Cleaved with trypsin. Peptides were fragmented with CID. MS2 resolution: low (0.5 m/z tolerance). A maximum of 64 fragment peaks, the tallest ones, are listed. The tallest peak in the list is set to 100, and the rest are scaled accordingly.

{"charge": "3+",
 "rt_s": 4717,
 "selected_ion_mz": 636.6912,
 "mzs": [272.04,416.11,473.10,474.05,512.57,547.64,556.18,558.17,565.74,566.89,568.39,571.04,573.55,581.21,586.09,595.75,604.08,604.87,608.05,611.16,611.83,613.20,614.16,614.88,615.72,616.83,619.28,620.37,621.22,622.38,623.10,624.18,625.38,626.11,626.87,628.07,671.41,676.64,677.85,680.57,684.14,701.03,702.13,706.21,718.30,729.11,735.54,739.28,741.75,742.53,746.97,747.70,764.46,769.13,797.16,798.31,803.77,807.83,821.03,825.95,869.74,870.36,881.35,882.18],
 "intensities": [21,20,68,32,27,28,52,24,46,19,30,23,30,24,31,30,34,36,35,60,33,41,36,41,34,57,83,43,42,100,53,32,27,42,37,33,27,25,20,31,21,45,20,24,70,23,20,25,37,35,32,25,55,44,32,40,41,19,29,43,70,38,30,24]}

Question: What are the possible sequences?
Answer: DAALNAIQSPLLDIGIQR, 99%

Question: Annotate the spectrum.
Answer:
y3 416.11
y4 473.10
y5 586.09
y9^2 512.57
y12^2 676.64
y15^2 825.95
b8 797.16
b12^2 604.08
b14^2 718.30
b15^2 746.97
y6-17 684.14
b6 or y10^2 556.18